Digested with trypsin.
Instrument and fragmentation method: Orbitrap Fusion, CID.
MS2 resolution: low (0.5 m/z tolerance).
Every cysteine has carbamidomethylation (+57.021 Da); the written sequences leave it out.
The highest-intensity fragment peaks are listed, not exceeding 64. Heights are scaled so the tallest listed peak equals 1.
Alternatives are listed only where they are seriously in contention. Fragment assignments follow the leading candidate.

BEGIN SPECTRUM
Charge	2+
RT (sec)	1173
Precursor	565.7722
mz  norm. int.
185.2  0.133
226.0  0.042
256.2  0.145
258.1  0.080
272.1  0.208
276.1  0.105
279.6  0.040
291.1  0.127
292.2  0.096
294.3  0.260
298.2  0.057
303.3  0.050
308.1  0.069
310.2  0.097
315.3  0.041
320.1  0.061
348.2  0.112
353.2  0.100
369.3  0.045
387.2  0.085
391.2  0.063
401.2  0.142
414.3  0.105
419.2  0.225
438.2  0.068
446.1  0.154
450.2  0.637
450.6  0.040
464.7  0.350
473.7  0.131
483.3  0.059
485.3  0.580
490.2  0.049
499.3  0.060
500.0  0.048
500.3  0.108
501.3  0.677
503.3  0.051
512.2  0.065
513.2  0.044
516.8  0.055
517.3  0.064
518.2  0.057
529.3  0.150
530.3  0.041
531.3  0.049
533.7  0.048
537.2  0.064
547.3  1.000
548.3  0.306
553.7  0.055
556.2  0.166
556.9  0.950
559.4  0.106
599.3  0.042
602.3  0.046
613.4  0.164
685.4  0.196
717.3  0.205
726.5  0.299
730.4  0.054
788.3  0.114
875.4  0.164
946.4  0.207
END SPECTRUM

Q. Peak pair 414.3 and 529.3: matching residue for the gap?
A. A difference of 115.0 is observed; it matches aspartate (D), residue mass 115.0.

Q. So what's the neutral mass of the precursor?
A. The value is 1129.530 Da, the product of (m/z − 1.00728) and 2.

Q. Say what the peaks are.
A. 446.1 = y4, 602.3 = y5 +R, 717.3 = y6 +D, 788.3 = y7 +A, 875.4 = y8 +S, 438.2 = y8^2, 946.4 = y9 +A, 473.7 = y9^2, 185.2 = b2 +LA, 256.2 = b3 +A, 414.3 = b5 +SA, 529.3 = b6 +D, 685.4 = b7 +R, 464.7 = y9-H2O^2, 500.3 = y10-H2O^2, 315.3 = a4, 556.9 = parent-H2O^2, 530.3 = b6 M+1

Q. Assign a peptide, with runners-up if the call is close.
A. LAASADRPTND (99%)

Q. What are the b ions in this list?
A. b2, b3, b5, b6 and b7.

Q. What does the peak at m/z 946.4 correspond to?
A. mz=946.4; ion=y9; description=the last 9 residues (ASADRPTND), charge 1+

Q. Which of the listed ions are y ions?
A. y4, y5, y6, y7, y8 and y9.